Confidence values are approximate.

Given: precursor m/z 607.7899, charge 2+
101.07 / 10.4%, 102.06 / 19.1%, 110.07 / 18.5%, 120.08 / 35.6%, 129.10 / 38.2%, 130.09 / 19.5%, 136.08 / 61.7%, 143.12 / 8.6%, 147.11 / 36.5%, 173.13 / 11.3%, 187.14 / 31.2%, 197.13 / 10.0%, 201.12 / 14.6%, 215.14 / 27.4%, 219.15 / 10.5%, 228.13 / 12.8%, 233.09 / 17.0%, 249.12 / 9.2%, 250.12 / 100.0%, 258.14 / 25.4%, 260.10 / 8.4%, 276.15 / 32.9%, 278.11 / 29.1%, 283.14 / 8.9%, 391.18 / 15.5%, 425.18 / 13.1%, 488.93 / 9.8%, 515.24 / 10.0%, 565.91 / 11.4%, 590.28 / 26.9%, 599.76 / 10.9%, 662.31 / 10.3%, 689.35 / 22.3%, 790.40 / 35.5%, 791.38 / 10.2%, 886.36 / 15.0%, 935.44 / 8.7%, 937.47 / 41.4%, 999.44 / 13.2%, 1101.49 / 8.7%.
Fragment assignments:
ion	m/z
y1+ +K	147.11
y2+ +E	276.15
y3+ +N[Deamidated]	391.18
y5+ +AQ	590.28
y6+ +V	689.35
y7+ +T	790.40
y8+ +F	937.47
b2+ +NY	278.11
b3+ +F	425.18
y1-H2O+	129.10
y1-NH3+	130.09
y2-H2O+	258.14
b2-H2O+	260.10
a2+	250.12
internal-TV-CO	173.13
internal-TV	201.12
internal-FT	249.12
imm(Q)	101.07
imm(E)	102.06
imm(F)	120.08
imm(Y)	136.08
Shortlist:
- NYFTVAQN[Deamidated]EK	0.98
Molecular formula: C54H79N13O19; Monoisotopic mass: 1213.5615 Da; Intensity explained: 71%; Cleavages seen: 7 of 9; From protein: Sulfotransferase 1B1 (SULT1B1, O43704); Position in protein: 267-276; Protein's organism: Homo sapiens; Observed mass: 1213.565 Da

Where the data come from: Organism(s): Homo sapiens. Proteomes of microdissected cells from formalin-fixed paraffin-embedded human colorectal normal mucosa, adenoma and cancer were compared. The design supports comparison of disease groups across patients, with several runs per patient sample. Sample conditions: material: colorectal tissue, microdissected cells (FFPE); clinical group: adenoma. Proteolysis was carried out with trypsin. MS/MS fragmentation: HCD.